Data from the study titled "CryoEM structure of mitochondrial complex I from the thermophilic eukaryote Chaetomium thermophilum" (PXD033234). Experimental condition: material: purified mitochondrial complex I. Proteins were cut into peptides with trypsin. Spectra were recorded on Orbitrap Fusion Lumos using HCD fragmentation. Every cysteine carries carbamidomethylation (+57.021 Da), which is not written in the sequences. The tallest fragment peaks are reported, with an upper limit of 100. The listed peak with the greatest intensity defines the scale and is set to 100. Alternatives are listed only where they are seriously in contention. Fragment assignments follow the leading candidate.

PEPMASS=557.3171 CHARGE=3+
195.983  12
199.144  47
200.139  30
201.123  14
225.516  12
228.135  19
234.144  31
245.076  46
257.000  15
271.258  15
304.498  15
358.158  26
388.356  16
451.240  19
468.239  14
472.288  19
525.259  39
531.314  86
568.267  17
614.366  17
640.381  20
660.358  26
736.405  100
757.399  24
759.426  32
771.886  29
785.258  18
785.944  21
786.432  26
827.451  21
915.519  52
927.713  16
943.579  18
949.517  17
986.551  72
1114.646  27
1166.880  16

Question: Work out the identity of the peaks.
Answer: 234.144 [y2 +SK], 531.314 [y5 +PSI], 660.358 [y6 +E], 759.426 [y7 +V], 915.519 [y9 +GV], 986.551 [y10 +A], 1114.646 [y11 +K], 614.366 [y12(2+) +I], 736.405 [y14(2+) +DE], 785.944 [y15(2+) +V], 199.144 [b2 +VV], 200.139 [internal KA], 201.123 [internal SI], 228.135 [internal AGV], 245.076 [internal DE]

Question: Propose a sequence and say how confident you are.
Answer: VVDEIKAGVVEPSISK, 0.99

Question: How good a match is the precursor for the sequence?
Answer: The computed m/z is 557.3172; the error is therefore -0.2 ppm.

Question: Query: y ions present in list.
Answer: y2, y5, y6, y7, y9, y10, y11, y12, y14 and y15.